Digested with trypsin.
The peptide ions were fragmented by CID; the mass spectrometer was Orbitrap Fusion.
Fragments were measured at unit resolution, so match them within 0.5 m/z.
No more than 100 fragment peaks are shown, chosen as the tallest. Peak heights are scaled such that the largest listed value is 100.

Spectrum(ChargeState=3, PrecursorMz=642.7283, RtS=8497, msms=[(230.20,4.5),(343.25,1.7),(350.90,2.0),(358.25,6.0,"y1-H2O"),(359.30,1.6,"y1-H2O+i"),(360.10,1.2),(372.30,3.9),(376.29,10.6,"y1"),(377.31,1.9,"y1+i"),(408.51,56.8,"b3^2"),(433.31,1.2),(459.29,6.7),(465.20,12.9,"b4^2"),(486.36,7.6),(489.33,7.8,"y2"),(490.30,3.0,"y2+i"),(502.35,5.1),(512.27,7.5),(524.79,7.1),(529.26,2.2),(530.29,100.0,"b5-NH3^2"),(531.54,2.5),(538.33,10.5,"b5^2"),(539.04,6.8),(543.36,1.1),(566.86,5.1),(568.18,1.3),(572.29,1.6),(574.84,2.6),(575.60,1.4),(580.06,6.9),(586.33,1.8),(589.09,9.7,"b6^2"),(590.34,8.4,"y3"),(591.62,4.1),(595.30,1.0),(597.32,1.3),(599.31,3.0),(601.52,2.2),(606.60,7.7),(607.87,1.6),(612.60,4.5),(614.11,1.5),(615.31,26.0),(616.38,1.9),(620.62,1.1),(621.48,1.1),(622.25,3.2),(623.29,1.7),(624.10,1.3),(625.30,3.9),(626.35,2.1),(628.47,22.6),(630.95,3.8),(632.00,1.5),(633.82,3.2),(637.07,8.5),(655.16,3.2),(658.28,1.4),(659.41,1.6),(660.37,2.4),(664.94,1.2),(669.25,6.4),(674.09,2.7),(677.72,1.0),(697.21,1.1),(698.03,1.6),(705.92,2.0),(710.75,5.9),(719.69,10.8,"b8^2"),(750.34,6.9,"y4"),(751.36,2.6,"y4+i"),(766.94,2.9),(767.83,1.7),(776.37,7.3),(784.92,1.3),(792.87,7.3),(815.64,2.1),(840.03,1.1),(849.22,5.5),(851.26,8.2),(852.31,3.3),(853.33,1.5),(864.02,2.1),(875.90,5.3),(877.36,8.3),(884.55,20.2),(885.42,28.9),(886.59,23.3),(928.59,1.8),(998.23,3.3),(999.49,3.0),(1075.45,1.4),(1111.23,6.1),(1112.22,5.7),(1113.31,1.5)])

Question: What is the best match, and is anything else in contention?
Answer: {"[TMT6plex]-IK[TMT6plex]DLFTC[Carbamidomethyl]TIK[TMT6plex]": 0.99}

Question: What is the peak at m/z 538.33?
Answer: m/z 538.33: b5^2, the first 5 residues (IKDLF), charge 2+.

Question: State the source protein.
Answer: Cullin-associated NEDD8-dissociated protein 1 (CAND1, Q86VP6), residues 565 to 574.

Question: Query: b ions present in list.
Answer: b3, b4, b5, b6 and b8.